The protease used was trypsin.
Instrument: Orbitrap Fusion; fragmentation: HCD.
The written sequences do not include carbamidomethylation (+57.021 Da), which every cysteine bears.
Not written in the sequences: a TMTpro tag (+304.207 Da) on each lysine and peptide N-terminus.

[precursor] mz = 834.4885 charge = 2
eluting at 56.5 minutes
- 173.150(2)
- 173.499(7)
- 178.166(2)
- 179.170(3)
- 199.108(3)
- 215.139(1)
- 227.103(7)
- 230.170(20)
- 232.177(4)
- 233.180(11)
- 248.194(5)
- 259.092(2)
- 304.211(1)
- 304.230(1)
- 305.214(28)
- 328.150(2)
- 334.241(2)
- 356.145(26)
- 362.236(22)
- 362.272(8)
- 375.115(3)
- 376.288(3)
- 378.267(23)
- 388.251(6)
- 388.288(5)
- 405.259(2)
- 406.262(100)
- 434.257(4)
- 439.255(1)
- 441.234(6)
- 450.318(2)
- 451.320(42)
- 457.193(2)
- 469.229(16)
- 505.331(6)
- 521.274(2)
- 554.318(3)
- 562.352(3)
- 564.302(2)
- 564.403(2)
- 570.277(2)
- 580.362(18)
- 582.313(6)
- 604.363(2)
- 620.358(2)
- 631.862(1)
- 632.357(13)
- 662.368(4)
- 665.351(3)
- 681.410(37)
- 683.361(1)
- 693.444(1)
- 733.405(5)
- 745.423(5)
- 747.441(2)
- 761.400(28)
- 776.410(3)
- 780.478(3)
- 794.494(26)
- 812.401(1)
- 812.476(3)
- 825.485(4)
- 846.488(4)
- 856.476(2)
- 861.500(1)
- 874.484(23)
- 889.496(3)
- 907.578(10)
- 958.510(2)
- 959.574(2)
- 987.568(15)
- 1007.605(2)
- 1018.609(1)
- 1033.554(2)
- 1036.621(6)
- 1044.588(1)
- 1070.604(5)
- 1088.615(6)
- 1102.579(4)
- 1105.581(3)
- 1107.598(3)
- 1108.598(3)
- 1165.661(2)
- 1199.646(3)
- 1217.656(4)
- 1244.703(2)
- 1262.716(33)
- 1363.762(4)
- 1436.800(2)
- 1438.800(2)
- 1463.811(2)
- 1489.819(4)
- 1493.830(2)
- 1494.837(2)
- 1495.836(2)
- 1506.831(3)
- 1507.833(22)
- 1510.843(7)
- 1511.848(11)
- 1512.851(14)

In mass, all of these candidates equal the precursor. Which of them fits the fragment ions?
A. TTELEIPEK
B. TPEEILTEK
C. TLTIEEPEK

Result: B, TPEEILTEK. Matched b and y ions stand at 7 for A, 16 for B and 7 for C.

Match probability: 99%
Matched peaks: 199.108 -> int PE-28, 215.139 -> int LT, 227.103 -> int PE, 259.092 -> int EE, 305.214 -> cleaved tag, 356.145 -> int PEE, 378.267 -> a1, 406.262 -> b1, 451.320 -> y1, 469.229 -> int PEEI, 562.352 -> y2-18, 580.362 -> y2, 582.313 -> int PEEIL, 604.363 -> a3, 631.862 -> y8^2+, 632.357 -> b3, 681.410 -> y3, 683.361 -> int PEEILT, 733.405 -> a4, 761.400 -> b4, 794.494 -> y4, 825.485 -> precursor-18^2+, 846.488 -> a5, 856.476 -> b5-18, 874.484 -> b5, 907.578 -> y5, 959.574 -> a6, 987.568 -> b6, 1018.609 -> y6-18, 1036.621 -> y6, 1070.604 -> b7-18, 1088.615 -> b7, 1165.661 -> y7, 1199.646 -> b8-18, 1217.656 -> b8, 1244.703 -> y8-18, 1262.716 -> y8
Apparently also in the isolation window: ELDGGISELK, 2+, precursor 834.99. Ions: 564.403 -> y2, 662.368 -> b3, 693.444 -> y3, 776.410 -> b5, 780.478 -> y4, 889.496 -> b6, 1007.605 -> y7